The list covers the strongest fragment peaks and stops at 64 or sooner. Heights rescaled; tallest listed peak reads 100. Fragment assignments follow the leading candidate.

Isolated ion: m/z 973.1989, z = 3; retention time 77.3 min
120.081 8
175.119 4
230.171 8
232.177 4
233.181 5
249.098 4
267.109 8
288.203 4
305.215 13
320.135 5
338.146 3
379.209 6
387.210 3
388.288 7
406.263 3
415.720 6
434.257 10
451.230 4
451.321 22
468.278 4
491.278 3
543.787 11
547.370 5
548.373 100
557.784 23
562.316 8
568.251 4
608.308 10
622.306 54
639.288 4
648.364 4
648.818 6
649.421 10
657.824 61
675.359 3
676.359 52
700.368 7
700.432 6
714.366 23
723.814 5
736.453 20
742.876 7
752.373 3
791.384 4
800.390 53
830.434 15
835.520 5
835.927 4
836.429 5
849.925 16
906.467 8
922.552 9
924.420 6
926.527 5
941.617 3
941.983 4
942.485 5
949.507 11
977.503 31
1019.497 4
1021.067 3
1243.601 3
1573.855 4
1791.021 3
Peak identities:
y1 +K[+304.2071] 451.321
y2 +P 548.373
y3 +T 649.421
y4 +S 736.453
y5 +V 835.520
y6 +S 922.552
b1 +[+304.2071]-E 434.257
b2 +G 491.278
b3 +A 562.316
b4 +N 676.359
b6 +PG 830.434
b7 +F 977.503
b8 2+ +H 557.784
b9 +E 1243.601
b9 2+ 622.306
b10 2+ +A 657.824
b11 2+ +I 714.366
b12 2+ +G 742.876
b13 2+ +D 800.390
b14 2+ +V 849.925
b15 2+ +L 906.467
b16 2+ +A 941.983
b10-H2O 2+ 648.818
b13-H2O 2+ 791.384
a1 406.263
a4 648.364
a7 949.507
internal-HE-H2O 249.098
internal-HE 267.109
internal-HEA-H2O 320.135
internal-HEA 338.146
internal-HEAI 451.230
internal-PGFHE 568.251
internal-PGFHEA 639.288
immonium F 120.081
intact tag 305.215
b16 2+ M+1 942.485
Interpretation: [+304.2071]-EGANPGFHEAIGDVLALSVSTPK[+304.2071]
ID confidence: 99%
Not ruled out: -
Formula: C118[13C]14H211N29[15N]4O40 | Mass error: -3.2 ppm | Explained intensity: 82% | Protein's organism: Rattus norvegicus | Residues whose order the peaks leave open: P5-G6

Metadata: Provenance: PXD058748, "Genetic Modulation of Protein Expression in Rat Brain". The sample derives from Rattus norvegicus. Recorded for this sample: material: whole brain. The proteins underwent trypsin digestion. The measurements used Orbitrap Fusion as the mass spectrometer and HCD for fragmentation.